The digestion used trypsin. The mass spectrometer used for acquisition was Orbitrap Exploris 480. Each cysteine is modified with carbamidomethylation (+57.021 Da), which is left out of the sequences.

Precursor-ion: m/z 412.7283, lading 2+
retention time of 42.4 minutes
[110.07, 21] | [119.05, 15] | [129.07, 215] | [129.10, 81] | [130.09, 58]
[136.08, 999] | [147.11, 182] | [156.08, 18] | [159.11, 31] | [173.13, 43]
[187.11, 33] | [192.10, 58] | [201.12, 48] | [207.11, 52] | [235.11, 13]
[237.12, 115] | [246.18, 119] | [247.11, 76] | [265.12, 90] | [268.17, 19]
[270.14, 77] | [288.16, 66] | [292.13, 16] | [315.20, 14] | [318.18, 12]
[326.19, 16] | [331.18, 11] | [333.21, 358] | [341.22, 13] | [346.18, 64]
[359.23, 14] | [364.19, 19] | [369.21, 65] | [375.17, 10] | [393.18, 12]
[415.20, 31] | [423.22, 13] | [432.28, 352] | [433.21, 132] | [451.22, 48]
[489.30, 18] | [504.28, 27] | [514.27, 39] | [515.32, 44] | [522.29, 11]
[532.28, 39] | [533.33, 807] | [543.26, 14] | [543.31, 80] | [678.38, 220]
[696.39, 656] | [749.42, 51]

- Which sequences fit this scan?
    GAYTVSVK (prob. 99%)

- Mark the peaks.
  b2 = 129.07; y1-H2O = 129.10; y1-NH3 = 130.09; Y immonium = 136.08; y1 = 147.11; int(VS-CO) = 159.11; int(TV-CO) = 173.13; int(VS) = 187.11; int(TV) = 201.12; int(AY-CO) = 207.11; int(AY) = 235.11; int(YT-CO) = 237.12; y2 = 246.18; int(YT-H2O) = 247.11; int(YT) = 265.12; int(TVS-H2O) = 270.14; int(TVS) = 288.16; b3 = 292.13; y3-H2O = 315.20; y3 = 333.21; int(YTV-H2O) = 346.18; int(YTV) = 364.19; b4-H2O = 375.17; b4 = 393.18; y4 = 432.28; int(YTVS) = 451.22; y5-H2O = 515.32; y5 = 533.33; y6-H2O = 678.38; y6 = 696.39; y7-H2O = 749.42

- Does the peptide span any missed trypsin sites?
  No, none.

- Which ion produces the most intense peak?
  The ion Y immonium accounts for m/z 136.08: the immonium ion of tyrosine.

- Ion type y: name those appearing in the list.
  y1, y2, y3, y4, y5 and y6.

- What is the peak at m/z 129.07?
  m/z 129.07: b2, the first 2 residues (GA), charge 1+.